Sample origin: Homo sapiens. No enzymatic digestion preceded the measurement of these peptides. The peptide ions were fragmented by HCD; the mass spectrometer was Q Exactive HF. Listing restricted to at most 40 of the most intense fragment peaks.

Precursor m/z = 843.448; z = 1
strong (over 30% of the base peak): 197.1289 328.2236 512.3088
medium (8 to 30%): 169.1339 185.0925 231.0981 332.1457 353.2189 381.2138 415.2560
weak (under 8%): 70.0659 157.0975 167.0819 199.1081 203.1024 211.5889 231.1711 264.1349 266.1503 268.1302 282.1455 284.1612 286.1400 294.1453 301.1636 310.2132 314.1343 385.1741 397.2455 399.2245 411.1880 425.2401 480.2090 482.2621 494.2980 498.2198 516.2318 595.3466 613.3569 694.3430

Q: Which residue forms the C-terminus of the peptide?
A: Residue: leucine or isoleucine (L/I).

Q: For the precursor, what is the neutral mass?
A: The m/z less the proton mass (1.00728), all multiplied by 1, is 842.441 Da.

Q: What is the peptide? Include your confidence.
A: TETPSPVL
Confidence: 99%

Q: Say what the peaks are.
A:
mz,ion
328.2236,y3
512.3088,y5
197.1289,PV internal
381.2138,PSPV internal
332.1457,b3
231.0981,b2
169.1339,PV-28 internal
415.2560,y4
185.0925,PS internal
498.2198,b5-18
199.1081,TP internal
286.1400,TPS internal
613.3569,y6
494.2980,y5-18
268.1302,TPS-18 internal
70.0659,immonium P
264.1349,PSP-18 internal
282.1455,PSP internal
516.2318,b5
284.1612,SPV internal
231.1711,y2
167.0819,PS-18 internal
157.0975,PS-28 internal
694.3430,b7-18
203.1024,a2
411.1880,b4-18
595.3466,y6-18
266.1503,SPV-18 internal
397.2455,y4-18
310.2132,y3-18

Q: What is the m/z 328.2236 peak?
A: Assignment for m/z 328.2236: y3, i.e. the last 3 residues (PVL), charge 1+.

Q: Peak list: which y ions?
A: y2, y3, y4, y5 and y6.

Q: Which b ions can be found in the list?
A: b2, b3 and b5.

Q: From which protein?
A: Cdc42 effector protein 3 (CDC42EP3, Q9UKI2), residues 96 to 103.